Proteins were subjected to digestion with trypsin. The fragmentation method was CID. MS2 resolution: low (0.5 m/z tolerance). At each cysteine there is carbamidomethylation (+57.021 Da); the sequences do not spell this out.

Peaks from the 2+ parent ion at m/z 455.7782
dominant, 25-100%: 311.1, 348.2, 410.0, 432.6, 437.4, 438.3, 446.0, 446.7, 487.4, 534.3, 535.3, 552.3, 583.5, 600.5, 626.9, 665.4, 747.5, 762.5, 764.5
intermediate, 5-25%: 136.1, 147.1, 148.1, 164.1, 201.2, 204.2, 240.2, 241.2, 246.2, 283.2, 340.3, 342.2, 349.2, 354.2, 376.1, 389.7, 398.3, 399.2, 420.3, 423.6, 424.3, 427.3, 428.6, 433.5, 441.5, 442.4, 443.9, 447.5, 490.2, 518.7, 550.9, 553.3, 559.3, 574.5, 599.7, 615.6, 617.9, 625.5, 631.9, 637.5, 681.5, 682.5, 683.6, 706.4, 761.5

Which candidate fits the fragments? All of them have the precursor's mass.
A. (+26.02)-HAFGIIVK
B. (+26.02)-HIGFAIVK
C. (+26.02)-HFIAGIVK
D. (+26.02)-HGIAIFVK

The answer is C. In terms of matched b and y ions, the counts are 7 for A, 8 for B, 11 for C and 7 for D.

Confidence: highly likely, 85%
Annotation:
- y1, 147.1
- y2, 246.2
- y5, 487.4
- y6, 600.5
- y7, 747.5
- b1, 164.1
- b2, 311.1
- b3, 424.3
- b5, 552.3
- b6, 665.4
- b7, 764.5
- b5-H2O, 534.3
- a1, 136.1
- a2, 283.2
- p-H2O++, 446.7
- b5-H2O iso1, 535.3
- b5 iso1, 553.3